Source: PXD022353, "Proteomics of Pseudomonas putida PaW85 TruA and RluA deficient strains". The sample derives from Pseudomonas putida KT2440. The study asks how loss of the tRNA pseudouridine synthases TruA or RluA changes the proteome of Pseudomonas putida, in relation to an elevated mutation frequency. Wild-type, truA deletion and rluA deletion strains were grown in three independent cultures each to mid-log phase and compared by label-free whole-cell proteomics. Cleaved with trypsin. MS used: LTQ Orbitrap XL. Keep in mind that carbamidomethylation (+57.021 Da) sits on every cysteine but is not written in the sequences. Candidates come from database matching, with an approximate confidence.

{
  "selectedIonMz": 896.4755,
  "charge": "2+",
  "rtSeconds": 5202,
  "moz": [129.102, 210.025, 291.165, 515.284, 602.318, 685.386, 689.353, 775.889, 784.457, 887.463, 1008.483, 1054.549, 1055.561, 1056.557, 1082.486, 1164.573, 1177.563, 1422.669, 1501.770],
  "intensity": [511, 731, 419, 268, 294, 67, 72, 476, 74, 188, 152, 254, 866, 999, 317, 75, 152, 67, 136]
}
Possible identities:
1) KIKEEGVTFASPVDGSK | 99%
Modifications: none
Mass error: -2.8 ppm
Cleavages seen: 8 of 16
Measured neutral mass: 1790.936 Da
Order taken from the database: K1-I2, T8-A10, P12-D14, G15-K17
Assignments:
129.102  y1-18
291.165  y3
602.318  y6
685.386  b6
689.353  y7
775.889  y15^2
784.457  b7
887.463  precursor-18^2
1008.483  y10
1164.573  y12
1422.669  y14
1501.770  b14